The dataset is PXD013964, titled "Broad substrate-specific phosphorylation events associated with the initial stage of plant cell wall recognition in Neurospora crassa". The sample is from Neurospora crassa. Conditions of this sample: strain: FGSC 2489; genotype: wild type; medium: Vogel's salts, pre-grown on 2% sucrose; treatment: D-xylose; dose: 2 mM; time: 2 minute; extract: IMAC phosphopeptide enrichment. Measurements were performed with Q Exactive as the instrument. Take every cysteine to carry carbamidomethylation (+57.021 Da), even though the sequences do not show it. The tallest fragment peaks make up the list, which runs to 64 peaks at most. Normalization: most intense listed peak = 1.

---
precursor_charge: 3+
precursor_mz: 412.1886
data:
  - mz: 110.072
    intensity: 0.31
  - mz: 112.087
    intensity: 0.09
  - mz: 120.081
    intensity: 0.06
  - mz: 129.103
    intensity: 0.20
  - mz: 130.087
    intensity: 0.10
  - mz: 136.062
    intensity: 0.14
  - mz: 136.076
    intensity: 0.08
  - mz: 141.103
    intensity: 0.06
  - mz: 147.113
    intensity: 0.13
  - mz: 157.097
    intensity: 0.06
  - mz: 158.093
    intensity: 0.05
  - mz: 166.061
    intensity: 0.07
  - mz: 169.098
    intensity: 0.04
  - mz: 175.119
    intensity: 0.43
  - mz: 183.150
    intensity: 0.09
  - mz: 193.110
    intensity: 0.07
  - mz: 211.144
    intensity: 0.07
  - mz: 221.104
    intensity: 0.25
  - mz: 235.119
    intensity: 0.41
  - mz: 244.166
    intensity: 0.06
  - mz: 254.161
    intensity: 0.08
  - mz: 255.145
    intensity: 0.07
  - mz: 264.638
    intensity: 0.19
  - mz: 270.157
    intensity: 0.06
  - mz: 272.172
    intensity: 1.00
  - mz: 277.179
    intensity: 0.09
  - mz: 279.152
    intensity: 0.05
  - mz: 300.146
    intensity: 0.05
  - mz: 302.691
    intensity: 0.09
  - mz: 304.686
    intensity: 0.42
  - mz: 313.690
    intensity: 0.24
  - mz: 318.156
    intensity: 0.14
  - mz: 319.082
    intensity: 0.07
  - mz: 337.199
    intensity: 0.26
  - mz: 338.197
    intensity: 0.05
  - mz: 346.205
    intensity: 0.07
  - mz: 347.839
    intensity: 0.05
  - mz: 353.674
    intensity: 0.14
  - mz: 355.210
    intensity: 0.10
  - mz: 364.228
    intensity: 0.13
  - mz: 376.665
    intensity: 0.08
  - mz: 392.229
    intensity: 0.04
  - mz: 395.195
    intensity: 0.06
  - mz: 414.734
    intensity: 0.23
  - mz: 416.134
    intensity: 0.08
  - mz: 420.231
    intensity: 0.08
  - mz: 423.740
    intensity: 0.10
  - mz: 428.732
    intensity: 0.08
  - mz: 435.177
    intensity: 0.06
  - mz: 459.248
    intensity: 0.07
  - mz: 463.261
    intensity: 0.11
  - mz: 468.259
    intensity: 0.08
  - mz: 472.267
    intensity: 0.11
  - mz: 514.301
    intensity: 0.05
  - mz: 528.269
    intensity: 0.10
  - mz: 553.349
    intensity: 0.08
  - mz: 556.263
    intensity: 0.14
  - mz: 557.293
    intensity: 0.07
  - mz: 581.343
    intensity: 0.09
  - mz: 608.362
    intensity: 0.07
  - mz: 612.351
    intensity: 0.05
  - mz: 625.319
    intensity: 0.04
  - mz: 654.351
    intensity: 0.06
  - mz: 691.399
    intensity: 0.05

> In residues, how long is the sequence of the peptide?
It has 9 residues.

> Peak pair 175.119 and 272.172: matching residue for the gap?
Spacing 97.053 -> proline (P), residue mass 97.053.

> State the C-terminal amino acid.
Residue: arginine (R).

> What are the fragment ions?
175.119 is y(1) +R, 272.172 is y(2) +P, 353.674 is y(5)^2 +PRT[Phospho], 211.144 is b(2) +LP, 158.093 is y(1)-NH3, 254.161 is y(2)-H2O, 255.145 is y(2)-NH3, 355.210 is y(3)-H3PO4, 435.177 is y(3)-H2O, 608.362 is y(5)-H3PO4, 304.686 is y(5)-H3PO4^2, 395.195 is y(6)-H3PO4^2, 183.150 is a(2), 416.134 is internal PHT[Phospho], 110.072 is imm(H), 112.087 is imm(R-NH3)

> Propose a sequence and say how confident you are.
LPHT[Phospho]PRT[Phospho]PR
Confidence: almost certain, 99%
Other candidates: nothing close

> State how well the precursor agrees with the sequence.
Error +1.5 ppm vs. calculated m/z 412.1880.